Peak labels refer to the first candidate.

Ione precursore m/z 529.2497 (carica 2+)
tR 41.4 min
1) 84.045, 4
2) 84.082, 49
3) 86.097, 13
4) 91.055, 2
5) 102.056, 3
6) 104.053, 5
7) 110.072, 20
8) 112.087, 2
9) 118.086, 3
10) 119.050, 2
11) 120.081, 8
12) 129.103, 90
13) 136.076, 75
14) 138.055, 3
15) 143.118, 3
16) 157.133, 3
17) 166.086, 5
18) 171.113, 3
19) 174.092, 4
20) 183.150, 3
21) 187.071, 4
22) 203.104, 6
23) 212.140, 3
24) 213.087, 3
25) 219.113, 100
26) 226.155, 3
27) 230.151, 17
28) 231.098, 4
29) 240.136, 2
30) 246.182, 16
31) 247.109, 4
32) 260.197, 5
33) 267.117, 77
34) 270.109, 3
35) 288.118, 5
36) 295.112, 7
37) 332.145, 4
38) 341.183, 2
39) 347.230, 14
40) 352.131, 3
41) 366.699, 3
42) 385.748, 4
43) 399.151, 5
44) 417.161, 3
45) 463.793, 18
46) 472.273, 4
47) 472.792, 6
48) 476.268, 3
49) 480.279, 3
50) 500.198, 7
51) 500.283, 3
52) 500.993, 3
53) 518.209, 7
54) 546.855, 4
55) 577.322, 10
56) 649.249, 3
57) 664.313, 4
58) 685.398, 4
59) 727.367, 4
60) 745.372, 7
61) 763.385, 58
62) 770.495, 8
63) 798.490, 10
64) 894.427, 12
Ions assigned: 84.045: Imm-E-H2O, 84.082: Imm-K-NH3, 102.056: Imm-E, 104.053: Imm-M, 118.086: y1, 136.076: Imm-Y, 246.182: y2, 267.117: a2, 270.109: int. GET-H2O, 288.118: int. GET, 295.112: b2, 332.145: int. TET, 347.230: y3, 352.131: b3, 417.161: int. GETE, 476.268: y4, 577.322: y5, 745.372: y7-H2O, 763.385: y7, 894.427: y8
Shortlist:
1. YMGETETKV (0.99)
Chemical formula: C45H72N10O17S
Monoisotopic mass: 1056.4798 Da
Bond coverage: 8 of 8
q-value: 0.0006
Organism: Homo sapiens
Precursor neutral mass: 1056.485 Da

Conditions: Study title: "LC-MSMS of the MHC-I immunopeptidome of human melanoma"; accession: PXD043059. The sample was prepared from Homo sapiens. Experimental condition: extract: MHC class I immunoprecipitated peptides. The peptides were analyzed without enzymatic digestion. Run on orbitrap.